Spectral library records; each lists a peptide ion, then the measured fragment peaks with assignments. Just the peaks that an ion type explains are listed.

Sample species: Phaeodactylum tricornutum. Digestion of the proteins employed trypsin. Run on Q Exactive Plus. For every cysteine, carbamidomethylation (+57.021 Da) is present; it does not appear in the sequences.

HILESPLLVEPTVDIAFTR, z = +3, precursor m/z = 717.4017
> [171.113, 116] [int(PT-CO)]
> [173.129, 84] [int(TV-CO)]
> [175.119, 136] [y1]
> [181.097, 58] [int(PT-H2O)]
> [183.149, 43] [int(PL-CO)]
> [185.165, 87] [int(LV-CO)]
> [199.107, 87] [int(PT)]
> [201.123, 92] [int(TV)]
> [211.144, 45] [int(PL)]
> [213.159, 61] [int(LV)]
> [223.155, 88] [a2]
> [229.118, 87] [int(VE)]
> [251.150, 139] [b2]
> [276.168, 63] [y2]
> [330.181, 54] [b6-H2O++]
> [339.183, 91] [b6++]
> [346.223, 50] [b3-H2O]
> [364.233, 47] [b3]
> [413.202, 105] [int(PTVD)]
> [423.236, 70] [y3]
> [452.270, 54] [b8++]
> [493.277, 87] [b4]
> [494.273, 141] [y4]
> [510.278, 130] [y9++]
> [562.299, 117] [b5-H2O]
> [580.309, 235] [b5]
> [607.357, 303] [y5]
> [677.361, 41] [b6]
> [722.383, 214] [y6]
> [790.445, 713] [b7]
> [821.452, 153] [y7]
> [875.533, 73] [a8]
> [885.516, 37] [b8-H2O]
> [903.530, 434] [b8]
> [922.497, 161] [y8]
> [1001.543, 59] [y9-H2O]
> [1002.598, 86] [b9]
> [1019.552, 1000] [y9]
> [1130.581, 98] [y10-H2O]
> [1148.594, 176] [y10]
> [1247.665, 96] [y11]
Confidence: 0.99

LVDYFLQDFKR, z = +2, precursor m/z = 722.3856
> [101.071, 78] [Q immonium]
> [120.081, 427] [F immonium]
> [136.075, 368] [Y immonium]
> [158.092, 44] [y1-NH3]
> [175.119, 432] [y1]
> [185.164, 1000] [a2]
> [213.159, 374] [b2]
> [215.102, 38] [int(VD)]
> [233.164, 68] [int(FL-CO)]
> [244.092, 58] [int(QD)]
> [251.102, 168] [int(DY-CO)]
> [261.159, 73] [int(FL)]
> [279.097, 147] [int(DY)]
> [283.142, 70] [int(YF-CO)]
> [303.213, 43] [y2]
> [311.139, 64] [int(YF)]
> [328.186, 459] [b3]
> [378.166, 57] [int(VDY)]
> [403.731, 37] [y6++]
> [426.163, 143] [int(DYF)]
> [450.282, 269] [y3]
> [463.256, 67] [a4]
> [477.262, 68] [y7++]
> [491.251, 40] [b4]
> [539.247, 60] [int(DYFL)]
> [558.795, 83] [y8++]
> [565.308, 179] [y4]
> [616.306, 94] [y9++]
> [676.342, 70] [y5-NH3]
> [693.365, 356] [y5]
> [789.431, 45] [y6-NH3]
> [806.449, 543] [y6]
> [936.490, 44] [y7-NH3]
> [953.518, 475] [y7]
> [1116.583, 300] [y8]
> [1214.582, 77] [y9-NH3]
> [1231.609, 726] [y9]
> [1330.669, 60] [y10]
Confidence: 0.99

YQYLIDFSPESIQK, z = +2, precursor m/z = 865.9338
> [120.081, 361] [F immonium]
> [129.102, 305] [y1-H2O]
> [130.086, 72] [y1-NH3]
> [136.075, 1000] [Y immonium]
> [147.113, 114] [y1]
> [173.128, 101] [int(SI-CO)]
> [185.092, 67] [int(SP)]
> [199.107, 49] [int(PE-CO)]
> [201.123, 134] [int(SI)]
> [227.102, 80] [int(PE)]
> [229.118, 59] [int(ID)]
> [235.107, 58] [int(FS)]
> [242.149, 60] [int(IQ)]
> [249.159, 89] [int(YL-CO)]
> [257.160, 48] [y2-H2O]
> [258.143, 79] [y2-NH3]
> [263.102, 44] [int(DF)]
> [264.134, 54] [a2]
> [275.101, 137] [b2-NH3]
> [275.171, 71] [y2]
> [277.154, 126] [int(YL)]
> [292.128, 860] [b2]
> [296.124, 61] [int(SPE-H2O)]
> [314.134, 74] [int(SPE)]
> [405.211, 76] [int(QYL)]
> [455.191, 343] [b3]
> [475.286, 100] [y4]
> [555.276, 49] [int(PESIQ)]
> [568.277, 58] [b4]
> [701.381, 305] [y6]
> [788.410, 151] [y7]
> [935.482, 142] [y8]
> [1050.509, 251] [y9]
> [1163.594, 201] [y10]
> [1276.676, 105] [y11]
> [1439.738, 97] [y12]
Confidence: 0.99